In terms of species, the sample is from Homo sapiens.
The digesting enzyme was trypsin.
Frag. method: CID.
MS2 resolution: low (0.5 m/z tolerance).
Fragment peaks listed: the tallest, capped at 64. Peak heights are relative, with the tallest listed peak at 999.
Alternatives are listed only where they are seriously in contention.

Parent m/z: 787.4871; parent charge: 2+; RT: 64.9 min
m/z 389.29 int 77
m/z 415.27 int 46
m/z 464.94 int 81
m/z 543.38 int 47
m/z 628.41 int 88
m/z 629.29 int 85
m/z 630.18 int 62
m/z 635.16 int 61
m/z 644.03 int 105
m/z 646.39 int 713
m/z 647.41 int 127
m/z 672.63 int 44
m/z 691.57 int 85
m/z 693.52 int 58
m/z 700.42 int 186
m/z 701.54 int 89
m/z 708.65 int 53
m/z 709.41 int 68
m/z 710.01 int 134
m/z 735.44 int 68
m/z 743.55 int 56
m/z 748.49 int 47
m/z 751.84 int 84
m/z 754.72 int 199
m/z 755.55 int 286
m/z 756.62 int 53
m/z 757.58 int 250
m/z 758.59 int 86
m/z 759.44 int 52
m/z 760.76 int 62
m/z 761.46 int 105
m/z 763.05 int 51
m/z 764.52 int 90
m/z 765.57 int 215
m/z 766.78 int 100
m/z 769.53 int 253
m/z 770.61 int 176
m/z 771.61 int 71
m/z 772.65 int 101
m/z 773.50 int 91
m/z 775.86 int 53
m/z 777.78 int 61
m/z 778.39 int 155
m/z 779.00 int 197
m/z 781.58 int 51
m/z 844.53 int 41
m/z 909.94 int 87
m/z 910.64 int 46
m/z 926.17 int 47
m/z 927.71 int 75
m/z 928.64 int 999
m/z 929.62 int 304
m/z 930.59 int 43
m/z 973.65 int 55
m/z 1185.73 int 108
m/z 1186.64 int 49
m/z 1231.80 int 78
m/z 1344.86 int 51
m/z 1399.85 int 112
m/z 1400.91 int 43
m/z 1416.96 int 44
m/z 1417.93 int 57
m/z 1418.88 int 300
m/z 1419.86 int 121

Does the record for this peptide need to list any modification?
Yes (a TMT 6/10/11-plex tag on the N-terminus and a TMT 6/10/11-plex tag on K2).

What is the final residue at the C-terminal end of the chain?
Arginine [R].

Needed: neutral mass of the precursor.
1572.960 Da, found by subtracting 1.00728 from the m/z and multiplying the difference by 2.

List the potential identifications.
- [+229.1629]-IK[+229.1629]LDQETLR, 0.99

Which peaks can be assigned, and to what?
y3 389.29
b4 2+ 464.94
y5-H2O 628.41
b7 2+ 644.03
y5 646.39
y5 isotope 647.41
a2 672.63
b2 700.42
b2 isotope 701.54
y6 761.46
p-H2O 2+ 778.39
b4-H2O 910.64
b4 928.64
b4 isotope 929.62
b6 1185.73
b6 isotope 1186.64
y8 1231.80
b8 1399.85
b8 isotope 1400.91

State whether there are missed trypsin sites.
Missed cleavage count: 1; located after K2.

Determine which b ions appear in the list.
b2, b4, b6, b7 and b8.

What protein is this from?
Ras-related protein Rab-32 (RAB32, Q13637), residues 209 to 217.

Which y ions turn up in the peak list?
y3, y5, y6 and y8.